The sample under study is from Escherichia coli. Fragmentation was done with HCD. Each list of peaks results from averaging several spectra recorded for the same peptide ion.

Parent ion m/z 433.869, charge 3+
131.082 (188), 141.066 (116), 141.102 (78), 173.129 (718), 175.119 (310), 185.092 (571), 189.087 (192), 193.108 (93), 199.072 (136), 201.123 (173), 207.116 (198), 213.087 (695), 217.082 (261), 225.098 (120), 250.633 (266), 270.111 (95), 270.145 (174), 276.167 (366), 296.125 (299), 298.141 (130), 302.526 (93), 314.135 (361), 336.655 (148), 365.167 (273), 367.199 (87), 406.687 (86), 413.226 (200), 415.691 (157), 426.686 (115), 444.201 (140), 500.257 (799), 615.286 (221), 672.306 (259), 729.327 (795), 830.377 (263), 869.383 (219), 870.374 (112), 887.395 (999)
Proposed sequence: PDTVGTGGDSHTR
Confidence in the match: 99%
Formula: C51H82N18O22 | Calculated monoisotopic mass: 1298.5851 Da | Explained intensity: 77% | Protein: Aconitate hydratase B (acnB, P36683) | Protein's organism: Escherichia coli
Labelled peaks:
173.129 → int(TV-28)
175.119 → y(1)
185.092 → a(2)
189.087 → int(DT-28)
199.072 → int(DT-18)
201.123 → int(TV)
207.116 → y(3)^2
213.087 → b(2)
217.082 → int(DT)
225.098 → int(SH)
250.633 → y(4)^2
276.167 → y(2)
296.125 → b(3)-18
314.135 → b(3)
336.655 → y(6)^2
365.167 → y(7)^2
406.687 → y(8)-18^2
413.226 → y(3)
415.691 → y(8)^2
444.201 → y(9)^2
500.257 → y(4)
615.286 → y(5)
672.306 → y(6)
729.327 → y(7)
830.377 → y(8)
870.374 → y(9)-17